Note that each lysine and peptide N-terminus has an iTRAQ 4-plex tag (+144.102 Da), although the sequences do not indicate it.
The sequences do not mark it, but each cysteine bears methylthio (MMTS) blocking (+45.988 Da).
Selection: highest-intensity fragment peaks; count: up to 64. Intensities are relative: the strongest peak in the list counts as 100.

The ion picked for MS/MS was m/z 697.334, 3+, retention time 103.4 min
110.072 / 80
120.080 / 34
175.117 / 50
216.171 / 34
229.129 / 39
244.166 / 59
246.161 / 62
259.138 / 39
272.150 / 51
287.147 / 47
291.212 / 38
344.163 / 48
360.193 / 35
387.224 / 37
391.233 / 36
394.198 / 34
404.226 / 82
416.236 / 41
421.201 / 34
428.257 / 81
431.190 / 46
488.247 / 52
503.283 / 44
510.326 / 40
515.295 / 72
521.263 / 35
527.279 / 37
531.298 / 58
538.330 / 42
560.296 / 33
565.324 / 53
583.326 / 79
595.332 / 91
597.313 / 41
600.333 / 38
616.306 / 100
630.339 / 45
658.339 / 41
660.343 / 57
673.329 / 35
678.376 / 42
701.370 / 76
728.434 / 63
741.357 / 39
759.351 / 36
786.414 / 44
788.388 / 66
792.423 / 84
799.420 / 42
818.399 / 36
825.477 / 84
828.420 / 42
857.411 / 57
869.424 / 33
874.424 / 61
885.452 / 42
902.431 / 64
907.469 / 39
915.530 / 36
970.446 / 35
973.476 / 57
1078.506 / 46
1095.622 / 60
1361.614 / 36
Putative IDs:
- VFFGM(ox)GGNFANATPDTQR, probability 90%
PTMs: oxidation on M5
Elemental formula: C89[13C]3H136N25[15N]O28S
Calculated monoisotopic mass: 2088.9809 Da
Matched intensity: 21%
Cleavages seen: 8 of 17
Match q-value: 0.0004
From protein: CbbBc protein (DN052_07920, A0A2W1K411)
Residues: 449-466
Observed mass: 2088.980 Da
Stretches of unproven order: V1-G4, M5-N8, A12-T13, P14-D15, T16-Q17
Fragment assignments:
110.072 / 80 [unknown]
120.080 / 34 [Imm-F]
175.117 / 50 [y1]
216.171 / 34 [unknown]
229.129 / 39 [unknown]
244.166 / 59 [unknown]
246.161 / 62 [unknown]
259.138 / 39 [unknown]
272.150 / 51 [unknown]
287.147 / 47 [unknown]
291.212 / 38 [unknown]
344.163 / 48 [unknown]
360.193 / 35 [unknown]
387.224 / 37 [unknown]
391.233 / 36 [unknown]
394.198 / 34 [unknown]
404.226 / 82 [y3]
416.236 / 41 [unknown]
421.201 / 34 [unknown]
428.257 / 81 [unknown]
431.190 / 46 [unknown]
488.247 / 52 [unknown]
503.283 / 44 [unknown]
510.326 / 40 [a3]
515.295 / 72 [unknown]
521.263 / 35 [unknown]
527.279 / 37 [unknown]
531.298 / 58 [unknown]
538.330 / 42 [unknown]
560.296 / 33 [unknown]
565.324 / 53 [unknown]
583.326 / 79 [unknown]
595.332 / 91 [b4]
597.313 / 41 [unknown]
600.333 / 38 [unknown]
616.306 / 100 [y5]
630.339 / 45 [unknown]
658.339 / 41 [unknown]
660.343 / 57 [unknown]
673.329 / 35 [unknown]
678.376 / 42 [b5-CH4SO]
701.370 / 76 [unknown]
728.434 / 63 [unknown]
741.357 / 39 [unknown]
759.351 / 36 [unknown]
786.414 / 44 [unknown]
788.388 / 66 [y7]
792.423 / 84 [unknown]
799.420 / 42 [unknown]
818.399 / 36 [unknown]
825.477 / 84 [unknown]
828.420 / 42 [unknown]
857.411 / 57 [unknown]
869.424 / 33 [unknown]
874.424 / 61 [unknown]
885.452 / 42 [unknown]
902.431 / 64 [y8]
907.469 / 39 [unknown]
915.530 / 36 [unknown]
970.446 / 35 [b8]
973.476 / 57 [y9]
1078.506 / 46 [unknown]
1095.622 / 60 [unknown]
1361.614 / 36 [unknown]

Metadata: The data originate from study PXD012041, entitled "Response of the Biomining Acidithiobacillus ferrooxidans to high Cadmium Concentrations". The sample was taken from Acidithiobacillus ferrooxidans ATCC 53993. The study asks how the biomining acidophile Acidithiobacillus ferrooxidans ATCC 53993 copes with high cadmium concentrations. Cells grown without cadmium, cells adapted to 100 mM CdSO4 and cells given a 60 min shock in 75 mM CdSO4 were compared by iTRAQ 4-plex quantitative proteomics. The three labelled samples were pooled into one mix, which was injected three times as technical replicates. The sample: strain: ATCC 53993; material: cells; itraq mix: control (114), adapted to 100 mM CdSO4 (115), 60 min shock in 75 mM CdSO4 (116). Digestion protease: trypsin. Run on TripleTOF 5600.